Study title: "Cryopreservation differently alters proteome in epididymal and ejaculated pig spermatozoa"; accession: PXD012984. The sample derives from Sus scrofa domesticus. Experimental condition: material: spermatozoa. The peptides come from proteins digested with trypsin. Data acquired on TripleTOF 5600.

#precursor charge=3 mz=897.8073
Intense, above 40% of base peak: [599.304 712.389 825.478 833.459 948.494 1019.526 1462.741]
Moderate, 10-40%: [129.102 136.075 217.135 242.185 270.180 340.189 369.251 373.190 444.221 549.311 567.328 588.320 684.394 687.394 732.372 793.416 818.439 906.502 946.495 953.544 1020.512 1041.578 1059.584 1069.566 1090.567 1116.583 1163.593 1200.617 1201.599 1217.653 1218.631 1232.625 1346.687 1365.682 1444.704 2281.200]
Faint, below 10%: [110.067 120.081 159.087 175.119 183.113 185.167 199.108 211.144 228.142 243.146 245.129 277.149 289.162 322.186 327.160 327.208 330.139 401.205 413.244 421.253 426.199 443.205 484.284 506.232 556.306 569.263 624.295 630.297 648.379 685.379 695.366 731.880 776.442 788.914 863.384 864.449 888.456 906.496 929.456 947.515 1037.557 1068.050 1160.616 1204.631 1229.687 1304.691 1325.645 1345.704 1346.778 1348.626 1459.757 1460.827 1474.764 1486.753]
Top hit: RAEPLPEIYYIEGTLQMVWINR
Confidence in the match: 99%
Molecular formula: C124H191N31O34S; Calculated monoisotopic mass: 2690.3890 Da; Precursor error: +4.1 ppm; Intensity explained: 30%; Bonds covered: 16 of 21; Source protein: Zona pellucida-binding protein 1 (ZPBP, Q29108); Protein positions: 279-300; Taxon: Sus scrofa
Ion assignments: 136.08 -> immonium Y; 175.12 -> y1; 228.14 -> b2; 289.16 -> y2; 340.19 -> int. EPL; 373.19 -> int. LQM; 401.21 -> y6-NH3^2+; 549.31 -> b5-H2O; 567.33 -> b5; 569.26 -> int. EIYY; 588.32 -> y4; 687.39 -> y5; 793.42 -> b7; 818.44 -> y6; 864.45 -> b15-H2O^2+; 906.50 -> b8; 929.46 -> y7-NH3; 946.50 -> y7; 1041.58 -> a9; 1059.58 -> y8; 1069.57 -> b9; 1160.62 -> y9; 1200.62 -> y10-NH3; 1204.63 -> a10; 1217.65 -> y10; 1232.63 -> b10; 1345.70 -> b11; 1346.69 -> y11; 1459.76 -> y12; 1474.76 -> b12